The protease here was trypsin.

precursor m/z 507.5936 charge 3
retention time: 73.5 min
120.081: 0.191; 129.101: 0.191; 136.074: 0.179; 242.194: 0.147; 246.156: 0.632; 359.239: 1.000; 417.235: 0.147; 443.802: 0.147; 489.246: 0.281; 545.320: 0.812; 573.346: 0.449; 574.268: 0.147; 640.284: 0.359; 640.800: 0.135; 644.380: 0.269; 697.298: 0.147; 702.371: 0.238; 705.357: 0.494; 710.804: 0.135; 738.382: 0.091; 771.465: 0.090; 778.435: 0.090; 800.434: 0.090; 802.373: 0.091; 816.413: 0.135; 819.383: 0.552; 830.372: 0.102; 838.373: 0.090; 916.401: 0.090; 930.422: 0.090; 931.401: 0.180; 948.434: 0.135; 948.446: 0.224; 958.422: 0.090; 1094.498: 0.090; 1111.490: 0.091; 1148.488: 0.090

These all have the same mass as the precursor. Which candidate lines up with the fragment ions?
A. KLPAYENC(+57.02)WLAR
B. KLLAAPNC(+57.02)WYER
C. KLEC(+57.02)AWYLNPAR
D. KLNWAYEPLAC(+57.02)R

A, i.e. KLPAYENC(+57.02)WLAR. Matched fragment ions of the b and y series: 10 for A, 0 for B, 1 for C and 0 for D.

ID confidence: 99%
Fragment matches:
246.156	y2
359.239	y3
545.320	y4
705.357	y5
819.383	y6
948.434	y7
1111.490	y8
573.346	b5
702.371	b6
816.413	b7
802.373	y6-17
930.422	y7-18
931.401	y7-17
136.074	Y immonium